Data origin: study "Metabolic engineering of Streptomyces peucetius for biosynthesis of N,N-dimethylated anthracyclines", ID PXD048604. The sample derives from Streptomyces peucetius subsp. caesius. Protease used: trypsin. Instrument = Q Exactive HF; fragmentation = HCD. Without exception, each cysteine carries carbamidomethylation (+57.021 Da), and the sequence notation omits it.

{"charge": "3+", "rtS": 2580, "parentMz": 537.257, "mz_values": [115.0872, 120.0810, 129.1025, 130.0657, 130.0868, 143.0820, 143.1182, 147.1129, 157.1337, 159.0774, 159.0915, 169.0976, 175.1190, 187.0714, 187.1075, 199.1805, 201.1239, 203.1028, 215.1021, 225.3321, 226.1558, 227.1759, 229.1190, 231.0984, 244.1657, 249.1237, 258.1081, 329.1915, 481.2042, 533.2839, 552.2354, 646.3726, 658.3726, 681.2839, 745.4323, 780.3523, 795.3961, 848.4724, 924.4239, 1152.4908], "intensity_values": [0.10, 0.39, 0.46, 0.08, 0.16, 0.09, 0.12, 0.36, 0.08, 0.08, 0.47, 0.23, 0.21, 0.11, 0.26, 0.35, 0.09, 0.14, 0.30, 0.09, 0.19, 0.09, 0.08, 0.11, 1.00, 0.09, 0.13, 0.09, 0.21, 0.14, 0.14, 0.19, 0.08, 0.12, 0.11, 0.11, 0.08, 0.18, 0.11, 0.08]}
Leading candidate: VDADWVEAHIDDPK
Estimated confidence: 0.85
Matched intensity: 48%
Backbone bonds with an ion: 5 of 13
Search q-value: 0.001
From protein: Sulfurtransferase (OGH68_16885, A0ABY6I7M7)
Position in protein: 8-21
Neutral mass: 1608.749 Da
Specificity: one end was not made by the enzyme
Peak identities:
129.1025	y1-H2O
130.0868	y1-NH3
147.1129	y1
159.0915	imm W
187.1075	a2
215.1021	b2
226.1558	y2-H2O
244.1657	y2
481.2042	internal HIDD
795.3961	y7
924.4239	y8